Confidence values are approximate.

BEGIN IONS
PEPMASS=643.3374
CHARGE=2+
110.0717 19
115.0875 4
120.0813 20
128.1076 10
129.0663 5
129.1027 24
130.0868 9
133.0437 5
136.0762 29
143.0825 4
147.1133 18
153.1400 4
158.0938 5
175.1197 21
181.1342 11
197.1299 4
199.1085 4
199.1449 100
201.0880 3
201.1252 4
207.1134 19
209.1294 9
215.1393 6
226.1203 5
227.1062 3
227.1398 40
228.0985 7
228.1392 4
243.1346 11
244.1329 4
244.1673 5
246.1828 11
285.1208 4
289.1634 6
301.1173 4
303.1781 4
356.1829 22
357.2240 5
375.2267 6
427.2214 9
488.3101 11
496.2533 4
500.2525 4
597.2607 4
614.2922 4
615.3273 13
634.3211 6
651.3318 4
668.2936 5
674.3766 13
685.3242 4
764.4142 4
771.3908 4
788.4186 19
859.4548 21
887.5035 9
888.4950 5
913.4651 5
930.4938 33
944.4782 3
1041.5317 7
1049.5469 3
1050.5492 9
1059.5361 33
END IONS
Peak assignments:
y1: 147.1133
y2: 246.1828
y3: 375.2267
y4: 488.3101
y6: 674.3766
y7: 788.4186
y8: 859.4548
y9: 930.4938
y10: 1059.5361
b2: 227.1398
b3: 356.1829
b4: 427.2214
y1-H2O: 129.1027
y1-NH3: 130.0868
y7-NH3: 771.3908
y9-NH3: 913.4651
y10-H2O: 1041.5317
b2-H2O: 209.1294
a2: 199.1449
internal-AA-CO: 115.0875
internal-AA: 143.0825
internal-EA: 201.0880
internal-LE-CO: 215.1393
internal-LE: 243.1346
internal-NGE: 301.1173
Sequence: (ac)-ALEAANGELEVK
ID confidence: 80%
Alternative assignments: something unlisted 20%

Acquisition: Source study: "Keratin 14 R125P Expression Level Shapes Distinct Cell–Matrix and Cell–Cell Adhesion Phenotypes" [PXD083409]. Biological source: Homo sapiens. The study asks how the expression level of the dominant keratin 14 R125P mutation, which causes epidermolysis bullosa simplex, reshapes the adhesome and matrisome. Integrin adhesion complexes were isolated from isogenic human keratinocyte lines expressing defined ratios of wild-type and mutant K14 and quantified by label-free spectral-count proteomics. Experimental condition: material: integrin adhesion complexes from keratinocytes; time: 72 h culture; extract: DTBP-crosslinked integrin adhesion complex isolation, in-gel trypsin digestion. The digesting enzyme was trypsin. Instrument for these spectra: Q Exactive HF.